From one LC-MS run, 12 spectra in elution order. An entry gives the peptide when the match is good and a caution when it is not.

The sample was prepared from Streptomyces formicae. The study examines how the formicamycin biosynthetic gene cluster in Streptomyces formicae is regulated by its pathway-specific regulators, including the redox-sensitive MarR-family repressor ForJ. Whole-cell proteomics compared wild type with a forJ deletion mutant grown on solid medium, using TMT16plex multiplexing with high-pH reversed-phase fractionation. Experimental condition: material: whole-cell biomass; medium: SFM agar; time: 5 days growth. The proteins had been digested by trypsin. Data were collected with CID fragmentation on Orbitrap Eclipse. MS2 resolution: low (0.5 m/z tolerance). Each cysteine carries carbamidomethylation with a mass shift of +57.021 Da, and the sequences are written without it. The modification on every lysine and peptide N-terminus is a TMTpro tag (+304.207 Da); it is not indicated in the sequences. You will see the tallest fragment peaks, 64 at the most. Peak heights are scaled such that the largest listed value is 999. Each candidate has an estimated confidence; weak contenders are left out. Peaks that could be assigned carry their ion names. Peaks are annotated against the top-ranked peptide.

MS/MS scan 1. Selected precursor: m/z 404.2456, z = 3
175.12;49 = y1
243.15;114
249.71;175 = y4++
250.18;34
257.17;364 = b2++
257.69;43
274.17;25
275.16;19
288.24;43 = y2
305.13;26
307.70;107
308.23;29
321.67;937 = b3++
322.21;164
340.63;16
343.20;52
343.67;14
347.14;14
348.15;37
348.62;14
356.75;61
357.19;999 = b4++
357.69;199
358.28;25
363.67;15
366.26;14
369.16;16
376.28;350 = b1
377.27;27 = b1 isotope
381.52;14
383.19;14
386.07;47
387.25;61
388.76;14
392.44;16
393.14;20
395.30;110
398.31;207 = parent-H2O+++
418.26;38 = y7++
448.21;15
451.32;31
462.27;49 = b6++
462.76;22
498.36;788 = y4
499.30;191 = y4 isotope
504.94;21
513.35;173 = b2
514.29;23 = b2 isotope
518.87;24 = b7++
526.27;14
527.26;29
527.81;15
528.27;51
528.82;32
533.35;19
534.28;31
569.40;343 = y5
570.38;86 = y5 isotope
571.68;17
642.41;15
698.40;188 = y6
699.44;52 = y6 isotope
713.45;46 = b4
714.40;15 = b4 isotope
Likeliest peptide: AHEAPLLR
Estimated probability: 99%
Alternative assignments: none
Modifications: only the fixed ones | Calculated mass: 1209.7154 Da

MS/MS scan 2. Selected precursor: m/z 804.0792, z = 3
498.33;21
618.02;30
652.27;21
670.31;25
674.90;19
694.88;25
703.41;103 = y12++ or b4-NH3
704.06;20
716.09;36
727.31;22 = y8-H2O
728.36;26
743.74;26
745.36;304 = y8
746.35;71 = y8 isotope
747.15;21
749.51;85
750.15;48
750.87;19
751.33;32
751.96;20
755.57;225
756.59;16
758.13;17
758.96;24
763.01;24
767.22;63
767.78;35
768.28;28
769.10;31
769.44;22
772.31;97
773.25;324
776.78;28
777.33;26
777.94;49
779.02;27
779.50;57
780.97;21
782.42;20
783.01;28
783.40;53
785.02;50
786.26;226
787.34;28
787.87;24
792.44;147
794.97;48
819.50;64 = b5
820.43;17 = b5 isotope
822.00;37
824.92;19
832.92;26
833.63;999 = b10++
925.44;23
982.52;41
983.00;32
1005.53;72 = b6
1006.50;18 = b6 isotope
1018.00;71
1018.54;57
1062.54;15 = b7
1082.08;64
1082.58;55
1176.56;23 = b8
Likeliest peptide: DANDVWGNGKPSNAQTAG
Estimated probability: 99%
Alternative assignments: none
Modifications: only the fixed ones | Calculated mass: 2409.2170 Da

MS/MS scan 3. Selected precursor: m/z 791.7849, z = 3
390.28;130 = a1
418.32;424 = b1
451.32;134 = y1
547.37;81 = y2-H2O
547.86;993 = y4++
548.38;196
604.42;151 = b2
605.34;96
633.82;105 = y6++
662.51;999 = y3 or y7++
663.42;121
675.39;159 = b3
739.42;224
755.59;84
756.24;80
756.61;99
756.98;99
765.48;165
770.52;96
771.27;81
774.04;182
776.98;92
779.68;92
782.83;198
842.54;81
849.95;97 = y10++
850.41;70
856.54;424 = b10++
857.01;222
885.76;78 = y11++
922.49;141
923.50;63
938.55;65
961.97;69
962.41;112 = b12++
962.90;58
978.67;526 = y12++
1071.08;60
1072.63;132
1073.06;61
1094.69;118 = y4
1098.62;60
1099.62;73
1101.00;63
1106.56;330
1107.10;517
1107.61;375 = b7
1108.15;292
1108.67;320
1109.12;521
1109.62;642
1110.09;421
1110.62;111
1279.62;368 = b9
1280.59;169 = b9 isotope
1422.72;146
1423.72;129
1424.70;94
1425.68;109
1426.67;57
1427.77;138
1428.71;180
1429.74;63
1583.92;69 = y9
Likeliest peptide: IWADPYGGDKPNK
Estimated probability: 99%
Alternative assignments: none
Modifications: only the fixed ones | Calculated mass: 2372.3310 Da

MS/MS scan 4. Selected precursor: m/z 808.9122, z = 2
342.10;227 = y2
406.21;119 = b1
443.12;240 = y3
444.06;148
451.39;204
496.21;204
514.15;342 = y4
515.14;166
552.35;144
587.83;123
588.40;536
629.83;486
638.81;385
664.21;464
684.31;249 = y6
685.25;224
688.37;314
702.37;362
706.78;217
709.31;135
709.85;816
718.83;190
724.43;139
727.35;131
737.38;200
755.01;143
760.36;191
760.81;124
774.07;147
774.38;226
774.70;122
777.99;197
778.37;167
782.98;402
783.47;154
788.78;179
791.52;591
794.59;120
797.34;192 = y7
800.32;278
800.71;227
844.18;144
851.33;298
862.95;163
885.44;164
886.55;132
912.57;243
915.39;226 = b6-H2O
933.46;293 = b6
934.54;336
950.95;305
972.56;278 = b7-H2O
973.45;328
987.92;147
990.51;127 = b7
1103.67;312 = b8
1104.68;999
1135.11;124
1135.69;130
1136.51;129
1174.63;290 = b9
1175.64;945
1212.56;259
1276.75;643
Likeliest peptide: TPDTTLGLATCY
Estimated probability: 90%
Alternative assignments: none
Modifications: only the fixed ones | Calculated mass: 1615.8088 Da

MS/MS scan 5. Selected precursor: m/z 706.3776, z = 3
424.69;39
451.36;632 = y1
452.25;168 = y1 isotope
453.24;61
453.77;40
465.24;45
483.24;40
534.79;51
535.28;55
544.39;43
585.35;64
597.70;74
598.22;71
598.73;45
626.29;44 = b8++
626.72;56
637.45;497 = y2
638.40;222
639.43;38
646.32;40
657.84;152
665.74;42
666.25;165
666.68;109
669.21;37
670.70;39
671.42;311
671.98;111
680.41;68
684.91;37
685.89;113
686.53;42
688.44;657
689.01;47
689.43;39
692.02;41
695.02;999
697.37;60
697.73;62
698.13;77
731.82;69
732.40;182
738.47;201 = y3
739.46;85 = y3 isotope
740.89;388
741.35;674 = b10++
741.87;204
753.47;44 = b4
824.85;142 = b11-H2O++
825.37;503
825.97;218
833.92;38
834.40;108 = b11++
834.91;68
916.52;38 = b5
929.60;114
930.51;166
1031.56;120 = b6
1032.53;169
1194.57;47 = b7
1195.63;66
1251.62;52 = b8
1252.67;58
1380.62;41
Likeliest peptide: VYVSYDYGQTWK
Estimated probability: 99%
Alternative assignments: none
Modifications: only the fixed ones | Calculated mass: 2116.1126 Da

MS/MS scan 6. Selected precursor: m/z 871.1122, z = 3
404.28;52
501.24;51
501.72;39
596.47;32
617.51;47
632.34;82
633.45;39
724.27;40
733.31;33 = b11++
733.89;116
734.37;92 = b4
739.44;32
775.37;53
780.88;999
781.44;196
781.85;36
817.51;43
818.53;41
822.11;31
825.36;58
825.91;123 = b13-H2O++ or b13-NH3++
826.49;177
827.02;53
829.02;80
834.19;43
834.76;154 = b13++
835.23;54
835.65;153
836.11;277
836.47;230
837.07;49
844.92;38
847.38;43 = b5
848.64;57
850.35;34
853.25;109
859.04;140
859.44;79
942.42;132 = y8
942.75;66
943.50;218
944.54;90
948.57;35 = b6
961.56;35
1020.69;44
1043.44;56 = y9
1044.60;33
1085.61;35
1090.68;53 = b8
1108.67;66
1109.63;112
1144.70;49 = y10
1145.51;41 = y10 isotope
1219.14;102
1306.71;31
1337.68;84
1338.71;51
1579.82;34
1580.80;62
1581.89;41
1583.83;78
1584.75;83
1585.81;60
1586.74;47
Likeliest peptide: GCLVITAATNCTTPEVEEALR via the M+2 peak
Estimated probability: 65%
Alternative assignments: GCLVITAATN(deam)CTTPEVEEALR via the M+1 peak (prob. 25%)
A deamidated peptide is hard to tell from a heavier isotope of the unmodified one.

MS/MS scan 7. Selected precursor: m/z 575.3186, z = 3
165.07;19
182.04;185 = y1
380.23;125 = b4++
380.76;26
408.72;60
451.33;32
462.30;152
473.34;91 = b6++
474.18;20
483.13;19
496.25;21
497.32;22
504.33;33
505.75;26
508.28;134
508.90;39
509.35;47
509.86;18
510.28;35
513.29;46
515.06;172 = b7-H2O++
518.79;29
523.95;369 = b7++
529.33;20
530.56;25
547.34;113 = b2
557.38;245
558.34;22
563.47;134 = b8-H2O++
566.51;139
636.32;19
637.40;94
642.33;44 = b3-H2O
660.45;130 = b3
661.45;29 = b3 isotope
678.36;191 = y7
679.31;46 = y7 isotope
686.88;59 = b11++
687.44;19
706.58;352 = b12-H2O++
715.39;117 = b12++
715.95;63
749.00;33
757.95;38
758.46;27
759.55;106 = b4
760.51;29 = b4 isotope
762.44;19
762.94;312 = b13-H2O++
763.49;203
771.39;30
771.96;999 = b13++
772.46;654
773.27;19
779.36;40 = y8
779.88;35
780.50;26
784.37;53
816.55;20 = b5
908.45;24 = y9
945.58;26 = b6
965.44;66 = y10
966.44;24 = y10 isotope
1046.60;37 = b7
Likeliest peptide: LELVGETPAGTGIY
Estimated probability: 90%
Alternative assignments: none
Modifications: only the fixed ones | Calculated mass: 1722.9365 Da

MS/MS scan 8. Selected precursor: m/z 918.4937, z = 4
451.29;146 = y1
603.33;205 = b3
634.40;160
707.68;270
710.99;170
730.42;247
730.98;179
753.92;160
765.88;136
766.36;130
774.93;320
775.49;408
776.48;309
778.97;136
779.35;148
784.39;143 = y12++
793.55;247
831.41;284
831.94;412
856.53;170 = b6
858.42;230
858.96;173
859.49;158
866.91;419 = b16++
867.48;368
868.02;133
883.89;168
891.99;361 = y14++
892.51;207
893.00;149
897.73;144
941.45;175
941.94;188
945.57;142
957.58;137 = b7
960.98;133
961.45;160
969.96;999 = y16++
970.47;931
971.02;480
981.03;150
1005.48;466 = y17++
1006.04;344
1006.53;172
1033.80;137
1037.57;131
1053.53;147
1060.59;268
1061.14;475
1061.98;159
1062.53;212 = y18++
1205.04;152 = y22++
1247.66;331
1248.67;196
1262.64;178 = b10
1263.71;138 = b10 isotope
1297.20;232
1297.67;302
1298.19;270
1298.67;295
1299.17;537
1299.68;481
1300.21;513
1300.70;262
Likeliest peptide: LNAPGVTSFAGTGALAGVNTPLAGTDTNPLDK and a sodium ion in place of a proton (+21.982 Da), position not fixed by the fragments
Estimated probability: 40%
Alternative assignments: none

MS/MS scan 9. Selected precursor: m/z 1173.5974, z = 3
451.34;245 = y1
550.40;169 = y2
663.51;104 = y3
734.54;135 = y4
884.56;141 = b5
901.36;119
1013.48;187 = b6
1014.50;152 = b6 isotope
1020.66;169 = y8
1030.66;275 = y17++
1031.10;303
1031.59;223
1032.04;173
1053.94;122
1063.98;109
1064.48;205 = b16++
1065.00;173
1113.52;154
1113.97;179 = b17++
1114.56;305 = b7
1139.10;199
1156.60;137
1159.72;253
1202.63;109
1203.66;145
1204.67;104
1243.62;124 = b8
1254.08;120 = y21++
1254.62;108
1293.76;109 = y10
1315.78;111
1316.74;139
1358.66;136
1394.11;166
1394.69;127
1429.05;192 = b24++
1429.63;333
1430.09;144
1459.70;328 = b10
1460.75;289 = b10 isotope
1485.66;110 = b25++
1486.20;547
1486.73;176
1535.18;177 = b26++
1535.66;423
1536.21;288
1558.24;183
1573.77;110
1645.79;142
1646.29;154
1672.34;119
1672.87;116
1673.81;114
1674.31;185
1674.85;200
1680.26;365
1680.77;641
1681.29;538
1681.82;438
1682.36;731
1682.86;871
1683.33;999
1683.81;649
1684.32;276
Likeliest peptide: TTFTEETETDLFGEQAVLCGGTAALVK + a sodium ion in place of a proton (+21.982 Da) (site open)
Estimated probability: 40%
Alternative assignments: none

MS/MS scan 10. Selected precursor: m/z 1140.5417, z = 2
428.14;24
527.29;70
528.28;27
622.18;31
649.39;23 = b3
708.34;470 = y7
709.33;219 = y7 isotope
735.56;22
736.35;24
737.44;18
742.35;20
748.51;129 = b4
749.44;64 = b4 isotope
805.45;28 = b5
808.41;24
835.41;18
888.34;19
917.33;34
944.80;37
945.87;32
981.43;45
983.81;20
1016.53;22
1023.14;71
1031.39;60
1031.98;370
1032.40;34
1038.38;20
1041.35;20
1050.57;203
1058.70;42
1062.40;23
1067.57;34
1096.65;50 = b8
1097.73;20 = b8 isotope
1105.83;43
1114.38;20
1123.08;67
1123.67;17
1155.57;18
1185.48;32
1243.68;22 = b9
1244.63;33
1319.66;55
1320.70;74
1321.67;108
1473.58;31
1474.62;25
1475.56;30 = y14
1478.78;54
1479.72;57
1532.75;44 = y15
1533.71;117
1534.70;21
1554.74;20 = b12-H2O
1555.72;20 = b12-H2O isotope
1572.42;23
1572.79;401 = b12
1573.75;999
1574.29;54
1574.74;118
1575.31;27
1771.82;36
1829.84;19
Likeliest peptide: CALVGGSFFDDVPTGGDVY
Estimated probability: 90%
Alternative assignments: none
Modifications: only the fixed ones | Calculated mass: 2279.0741 Da

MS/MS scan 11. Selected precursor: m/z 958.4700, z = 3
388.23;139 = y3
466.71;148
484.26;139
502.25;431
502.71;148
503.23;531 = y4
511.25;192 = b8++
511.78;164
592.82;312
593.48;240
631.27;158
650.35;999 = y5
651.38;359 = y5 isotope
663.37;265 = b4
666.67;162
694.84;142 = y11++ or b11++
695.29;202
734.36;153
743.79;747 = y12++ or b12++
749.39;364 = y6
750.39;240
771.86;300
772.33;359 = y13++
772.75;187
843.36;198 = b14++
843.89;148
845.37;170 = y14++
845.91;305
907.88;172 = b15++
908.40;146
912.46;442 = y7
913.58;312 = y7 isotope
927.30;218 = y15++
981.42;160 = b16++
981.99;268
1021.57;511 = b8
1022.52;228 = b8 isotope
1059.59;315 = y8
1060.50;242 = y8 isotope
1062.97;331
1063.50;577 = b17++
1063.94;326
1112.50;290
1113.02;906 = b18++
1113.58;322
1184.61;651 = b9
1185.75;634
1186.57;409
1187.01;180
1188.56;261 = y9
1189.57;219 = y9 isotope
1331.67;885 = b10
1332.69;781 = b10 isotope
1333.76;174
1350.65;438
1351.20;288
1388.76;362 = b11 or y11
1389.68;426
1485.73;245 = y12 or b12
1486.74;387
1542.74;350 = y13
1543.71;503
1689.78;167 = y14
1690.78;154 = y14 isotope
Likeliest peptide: STGIADTAYFGPEAEFYVFDNVR
Estimated probability: 99%
Alternative assignments: none
Modifications: only the fixed ones | Calculated mass: 2872.3880 Da

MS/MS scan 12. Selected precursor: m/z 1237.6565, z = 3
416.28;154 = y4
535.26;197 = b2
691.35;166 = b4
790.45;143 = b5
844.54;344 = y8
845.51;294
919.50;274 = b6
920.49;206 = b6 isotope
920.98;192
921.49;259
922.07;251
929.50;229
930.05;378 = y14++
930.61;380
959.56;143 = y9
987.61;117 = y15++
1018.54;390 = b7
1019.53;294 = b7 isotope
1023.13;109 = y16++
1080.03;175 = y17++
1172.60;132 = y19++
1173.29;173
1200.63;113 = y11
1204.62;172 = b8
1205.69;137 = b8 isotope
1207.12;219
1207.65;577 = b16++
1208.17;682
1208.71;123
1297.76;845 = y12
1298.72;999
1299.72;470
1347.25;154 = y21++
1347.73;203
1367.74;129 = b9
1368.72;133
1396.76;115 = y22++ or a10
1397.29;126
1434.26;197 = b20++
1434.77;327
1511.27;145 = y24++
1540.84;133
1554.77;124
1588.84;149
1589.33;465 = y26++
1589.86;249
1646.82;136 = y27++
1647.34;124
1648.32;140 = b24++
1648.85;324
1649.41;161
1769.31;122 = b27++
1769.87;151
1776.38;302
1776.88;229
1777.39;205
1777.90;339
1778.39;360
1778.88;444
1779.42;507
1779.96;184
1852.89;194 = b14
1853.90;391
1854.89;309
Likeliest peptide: DDGVVEVWYGELADQ(deam)KPQIDLVTDAVAR
Estimated probability: 85%
Alternative assignments: DDGVVEVWYGELADQKPQ(deam)IDLVTDAVAR (prob. 10%)
Positional isomers that this scan does not fully resolve.
Modifications: deamidation on Q15 | Calculated mass: 3709.9336 Da